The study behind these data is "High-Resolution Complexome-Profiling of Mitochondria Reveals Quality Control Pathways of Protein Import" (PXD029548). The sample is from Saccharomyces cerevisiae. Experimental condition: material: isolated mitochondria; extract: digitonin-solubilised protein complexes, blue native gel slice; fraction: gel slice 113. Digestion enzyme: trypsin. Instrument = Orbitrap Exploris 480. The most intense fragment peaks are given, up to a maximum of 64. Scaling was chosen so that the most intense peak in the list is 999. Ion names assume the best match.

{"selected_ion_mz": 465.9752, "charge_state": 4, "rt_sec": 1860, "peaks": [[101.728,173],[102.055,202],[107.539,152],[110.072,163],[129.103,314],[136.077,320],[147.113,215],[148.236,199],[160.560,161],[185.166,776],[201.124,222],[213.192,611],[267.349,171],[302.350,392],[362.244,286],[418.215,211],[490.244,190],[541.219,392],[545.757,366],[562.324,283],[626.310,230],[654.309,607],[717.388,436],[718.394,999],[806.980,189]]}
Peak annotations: 102.055 is imm. E, 110.072 is imm. H, 129.103 is y1-H2O, 147.113 is y1, 362.244 is y3, 418.215 is y8²⁺, 490.244 is y10²⁺, 541.219 is b6, 545.757 is y11-H2O²⁺, 562.324 is y5, 626.310 is a7, 654.309 is b7
Peptide call: MGHSGAIVEGSGTDAESKK (prob. 90%)
Modifications: none | Calculated monoisotopic mass: 1859.8683 Da | Precursor error: +1.8 ppm | Share of listed intensity explained: 42% | From protein: Succinate--CoA ligase [ADP-forming] subunit alpha, mitochondrial (LSC1, P53598) | Residues: 282-300 | Order not shown by the fragments: M1-A6, V8-E9, G10-S11, G12-D14, A15-E16, S17-K18